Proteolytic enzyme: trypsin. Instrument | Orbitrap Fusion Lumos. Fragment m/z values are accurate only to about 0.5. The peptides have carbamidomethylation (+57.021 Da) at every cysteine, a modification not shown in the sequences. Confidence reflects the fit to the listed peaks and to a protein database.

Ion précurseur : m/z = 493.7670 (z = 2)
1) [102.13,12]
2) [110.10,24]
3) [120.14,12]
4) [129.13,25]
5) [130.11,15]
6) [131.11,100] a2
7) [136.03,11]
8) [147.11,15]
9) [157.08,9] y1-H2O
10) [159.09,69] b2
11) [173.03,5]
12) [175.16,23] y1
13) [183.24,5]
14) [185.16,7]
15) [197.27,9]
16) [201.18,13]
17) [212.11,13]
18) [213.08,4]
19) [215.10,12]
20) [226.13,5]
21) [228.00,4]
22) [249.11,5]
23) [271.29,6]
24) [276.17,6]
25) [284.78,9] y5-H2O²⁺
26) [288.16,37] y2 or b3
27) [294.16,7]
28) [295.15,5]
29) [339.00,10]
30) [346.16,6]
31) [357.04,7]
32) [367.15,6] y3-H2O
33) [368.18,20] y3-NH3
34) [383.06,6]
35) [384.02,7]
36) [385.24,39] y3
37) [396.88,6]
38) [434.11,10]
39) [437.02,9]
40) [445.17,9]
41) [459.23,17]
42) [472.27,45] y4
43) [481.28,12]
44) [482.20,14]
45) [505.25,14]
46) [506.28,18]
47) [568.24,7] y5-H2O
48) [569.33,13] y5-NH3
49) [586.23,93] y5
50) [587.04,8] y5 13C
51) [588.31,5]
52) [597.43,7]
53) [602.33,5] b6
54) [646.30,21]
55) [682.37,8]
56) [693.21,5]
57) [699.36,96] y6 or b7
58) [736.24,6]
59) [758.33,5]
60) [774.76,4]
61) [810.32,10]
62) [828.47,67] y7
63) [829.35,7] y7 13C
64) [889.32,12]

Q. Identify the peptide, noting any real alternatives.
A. SAELNSPLR [near certain, 99%]

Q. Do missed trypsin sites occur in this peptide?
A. No, none.

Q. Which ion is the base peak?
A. m/z 131.11 is due to a2, that is, the first 2 residues (SA), charge 1+, minus CO.

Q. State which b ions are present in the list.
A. b2 and b6.